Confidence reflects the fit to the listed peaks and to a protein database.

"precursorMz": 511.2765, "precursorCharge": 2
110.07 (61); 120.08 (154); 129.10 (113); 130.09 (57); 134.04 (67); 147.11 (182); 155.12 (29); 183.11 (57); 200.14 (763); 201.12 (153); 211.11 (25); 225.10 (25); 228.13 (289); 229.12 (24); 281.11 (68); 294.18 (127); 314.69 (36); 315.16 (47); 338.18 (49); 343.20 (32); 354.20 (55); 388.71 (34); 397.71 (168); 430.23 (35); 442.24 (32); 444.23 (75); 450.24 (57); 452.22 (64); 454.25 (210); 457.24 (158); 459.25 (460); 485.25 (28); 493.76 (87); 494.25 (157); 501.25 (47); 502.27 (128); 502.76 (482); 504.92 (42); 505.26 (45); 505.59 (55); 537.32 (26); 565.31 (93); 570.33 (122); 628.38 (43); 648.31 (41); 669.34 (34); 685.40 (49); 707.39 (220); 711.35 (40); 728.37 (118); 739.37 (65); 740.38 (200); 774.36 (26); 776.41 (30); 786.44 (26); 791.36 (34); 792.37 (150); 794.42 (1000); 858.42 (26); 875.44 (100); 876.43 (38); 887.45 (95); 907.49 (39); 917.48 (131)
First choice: NLSHIYFK (confident, 99%)
Modifications: none
Chemical formula: C49H72N12O12
Precursor error: -0.8 ppm
Share of listed intensity explained: 69%
Order taken from the database: none
Annotation: immonium H (110.07) | immonium F (120.08) | y1-H2O (129.10) | y1-NH3 (130.09) | y1 (147.11) | int(LS-H2O) (183.11) | a2 (200.14) | int(LS) (201.12) | b2-NH3 (211.11) | int(SH) (225.10) | b2 (228.13) | y2 (294.18) | b3 (315.16) | int(LSH) (338.18) | y5++ (354.20) | y6-H2O++ (388.71) | y6++ (397.71) | b4 (452.22) | y7++ (454.25) | y3 (457.24) | int(SHIY) (501.25) | precursor-H2O++ (502.27) | precursor-NH3++ (502.76) | a5 (537.32) | b5 (565.31) | y4 (570.33) | y5 (707.39) | b6-NH3 (711.35) | b6 (728.37) | y6-H2O (776.41) | y6 (794.42) | b7-NH3 (858.42) | b7 (875.44)

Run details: Experimental condition: run type: standard. Peptides were fragmented with HCD. No biological sample was used; the peptides were synthesised.